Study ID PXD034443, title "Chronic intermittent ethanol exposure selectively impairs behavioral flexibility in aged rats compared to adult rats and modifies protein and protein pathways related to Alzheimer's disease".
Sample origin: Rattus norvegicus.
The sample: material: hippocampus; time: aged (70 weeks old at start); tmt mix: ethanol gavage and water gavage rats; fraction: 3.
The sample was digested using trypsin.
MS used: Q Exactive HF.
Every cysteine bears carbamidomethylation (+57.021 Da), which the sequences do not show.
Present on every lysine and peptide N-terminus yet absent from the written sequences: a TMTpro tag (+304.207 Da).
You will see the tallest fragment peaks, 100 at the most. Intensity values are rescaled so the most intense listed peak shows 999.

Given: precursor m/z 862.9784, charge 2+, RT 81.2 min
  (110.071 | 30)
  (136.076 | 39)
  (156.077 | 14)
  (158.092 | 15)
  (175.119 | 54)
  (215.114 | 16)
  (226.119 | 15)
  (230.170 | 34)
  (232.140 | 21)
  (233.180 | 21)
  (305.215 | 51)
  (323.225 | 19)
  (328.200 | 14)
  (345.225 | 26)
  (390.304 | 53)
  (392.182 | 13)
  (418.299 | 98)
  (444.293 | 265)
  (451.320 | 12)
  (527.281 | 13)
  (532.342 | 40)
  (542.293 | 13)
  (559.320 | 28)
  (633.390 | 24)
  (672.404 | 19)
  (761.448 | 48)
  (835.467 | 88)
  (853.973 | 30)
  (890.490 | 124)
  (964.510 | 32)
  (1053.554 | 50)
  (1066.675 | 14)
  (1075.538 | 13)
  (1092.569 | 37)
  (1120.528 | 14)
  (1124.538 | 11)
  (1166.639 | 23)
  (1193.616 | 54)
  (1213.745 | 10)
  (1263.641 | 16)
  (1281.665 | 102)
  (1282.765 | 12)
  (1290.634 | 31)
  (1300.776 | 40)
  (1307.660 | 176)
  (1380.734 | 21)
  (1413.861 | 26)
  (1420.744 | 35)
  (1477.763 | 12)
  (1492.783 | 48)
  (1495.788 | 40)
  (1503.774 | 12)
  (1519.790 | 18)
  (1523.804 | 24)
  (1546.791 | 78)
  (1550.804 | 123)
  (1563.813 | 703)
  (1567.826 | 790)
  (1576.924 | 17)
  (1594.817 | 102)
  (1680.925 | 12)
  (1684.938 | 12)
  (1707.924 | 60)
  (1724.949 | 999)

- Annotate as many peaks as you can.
  175.119 y1 +R; 232.140 y2 +G; 345.225 y3 +L; 444.293 y4 +V; 559.320 y5 +D; 672.404 y6 +L; 835.467 y7 +Y; 964.510 y8 +E; 1092.569 y9 +Q; 1193.616 y10 +T; 1307.660 y11 +N; 418.299 b1 +I; 532.342 b2 +N; 633.390 b3 +T; 761.448 b4 +Q; 890.490 b5 +E; 1053.554 b6 +Y; 1166.639 b7 +L; 1281.665 b8 +D; 1380.734 b9 +V; 158.092 y1-NH3; 215.114 y2-NH3; 328.200 y3-NH3; 542.293 y5-NH3; 1075.538 y9-NH3; 1290.634 y11-NH3; 390.304 a1; 853.973 p-H2O^2+; 1724.949 p; 392.182 internal-YLD; 136.076 Y immonium; 305.215 intact tag

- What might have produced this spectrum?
  INTQEYLDVLGR (99%)

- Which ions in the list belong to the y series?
  y1, y2, y3, y4, y5, y6, y7, y8, y9, y10 and y11.